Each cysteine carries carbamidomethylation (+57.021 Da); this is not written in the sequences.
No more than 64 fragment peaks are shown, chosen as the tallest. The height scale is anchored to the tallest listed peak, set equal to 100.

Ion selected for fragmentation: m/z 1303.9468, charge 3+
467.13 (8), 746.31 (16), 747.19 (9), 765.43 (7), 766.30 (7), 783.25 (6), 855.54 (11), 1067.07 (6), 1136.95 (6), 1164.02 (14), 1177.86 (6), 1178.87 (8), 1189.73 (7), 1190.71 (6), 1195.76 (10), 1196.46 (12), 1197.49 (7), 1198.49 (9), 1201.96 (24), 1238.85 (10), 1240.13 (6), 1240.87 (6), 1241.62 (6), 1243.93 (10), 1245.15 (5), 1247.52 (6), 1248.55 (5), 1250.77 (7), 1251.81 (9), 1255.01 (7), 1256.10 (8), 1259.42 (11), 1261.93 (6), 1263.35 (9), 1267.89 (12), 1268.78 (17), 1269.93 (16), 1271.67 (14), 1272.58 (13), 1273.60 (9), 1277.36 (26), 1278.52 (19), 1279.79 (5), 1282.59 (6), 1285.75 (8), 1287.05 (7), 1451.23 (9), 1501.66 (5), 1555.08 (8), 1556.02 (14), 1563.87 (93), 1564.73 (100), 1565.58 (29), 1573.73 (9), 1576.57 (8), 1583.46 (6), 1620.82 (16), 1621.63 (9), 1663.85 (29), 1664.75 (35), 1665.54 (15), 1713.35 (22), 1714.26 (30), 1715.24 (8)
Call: QGANIVSLPECFN[Deamidated]SPYGTTYFPDYAEKIPGESTQK (prob. 0.70); or QGANIVSLPECFNSPYGTTYFPDYAEKIPGESTQK isolated at M+1 (prob. 0.10)
Deamidation and a 13C precursor both add about 1 Da.
Precursor neutral mass: 3908.819 Da
Annotation for the first candidate:
- 746.31: y7
- 855.54: y15^2
- 1196.46: y21^2
- 1240.13: y22^2
- 1451.23: y25^2
- 1563.87: y27^2
- 1620.82: y28^2
- 1664.75: y29^2
- 1714.26: y30^2
- 783.25: b8
- 467.13: b5-NH3
- 765.43: b8-H2O
- 1501.66: b14-NH3
- 1271.67: b23-H2O^2
- 1573.73: b28-H2O^2
- 747.19: y7 13C

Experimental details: The proteins were cleaved with trypsin. The fragments were produced by CID. Fragment m/z values are accurate only to about 0.5.